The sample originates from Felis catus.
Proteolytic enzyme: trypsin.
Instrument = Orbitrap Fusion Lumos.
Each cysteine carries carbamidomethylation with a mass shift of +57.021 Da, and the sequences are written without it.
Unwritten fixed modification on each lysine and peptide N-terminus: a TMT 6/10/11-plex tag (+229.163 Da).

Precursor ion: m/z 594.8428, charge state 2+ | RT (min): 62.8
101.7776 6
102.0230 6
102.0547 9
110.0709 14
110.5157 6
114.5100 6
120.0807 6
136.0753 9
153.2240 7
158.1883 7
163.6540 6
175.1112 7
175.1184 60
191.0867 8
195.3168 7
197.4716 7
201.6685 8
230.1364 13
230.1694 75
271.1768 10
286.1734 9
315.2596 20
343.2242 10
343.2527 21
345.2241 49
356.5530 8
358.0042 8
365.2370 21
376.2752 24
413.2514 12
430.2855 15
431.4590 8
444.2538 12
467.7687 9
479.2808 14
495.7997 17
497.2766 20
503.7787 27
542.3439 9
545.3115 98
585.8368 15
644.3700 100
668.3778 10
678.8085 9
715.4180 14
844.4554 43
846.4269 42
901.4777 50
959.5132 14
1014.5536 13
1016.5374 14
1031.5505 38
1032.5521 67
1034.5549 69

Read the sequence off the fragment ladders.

Precursor m/z 594.8428 at 2+ works out to 1187.671 Da neutral mass.

y series, C-terminal residue first, counted from water plus a proton (19.018):
y1 175.1184: +156.1006 = R
y3 345.2241: +170.1057 = perhaps A + V, or G + L/I (order unknown)
y ion 644.3700: +299.1459 = perhaps L/I + W (order unknown)
y ion 846.4269: +202.0569 = perhaps D + S (order unknown)
From the final y ion to the full peptide (MH+): 342.25 = L/I with the terminal +229.16

Reading from the N-terminal end, the b series starts at a proton (1.007):
b1 343.2527: +342.2454 = L/I with the terminal +229.16
b2 430.2855: +87.0328 = S
b3 545.3115: +115.0260 = D
b5 715.4180: +170.1065 = perhaps A + V, or G + L/I (order unknown)
b6 844.4554: +129.0374 = E
b7 901.4777: +57.0223 = G
b8 1014.5536: +113.0759 = L/I
The gap from the last b ion to the whole peptide (MH+, less water) is 156.11, which corresponds to R

That gives LSD(170.1065 Da)EGLR; these steps do not settle the rest. Each L may be isoleucine.

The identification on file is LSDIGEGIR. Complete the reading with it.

170.1065 = IG (calculated 170.106)
Whole peptide: calculated 1187.671 Da, measured 1187.671.

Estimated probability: 0.99
Ions assigned: 102.0547 -> Imm-E, 175.1184 -> y1+, 230.1694 -> whole tag, 271.1768 -> y2-NH3+, 315.2596 -> a1+, 343.2527 -> b1+, 345.2241 -> y3+, 430.2855 -> b2+, 545.3115 -> b3+, 585.8368 -> precursor-H2O++, 644.3700 -> y6+, 715.4180 -> b5+, 844.4554 -> b6+, 846.4269 -> y8+, 901.4777 -> b7+, 1014.5536 -> b8+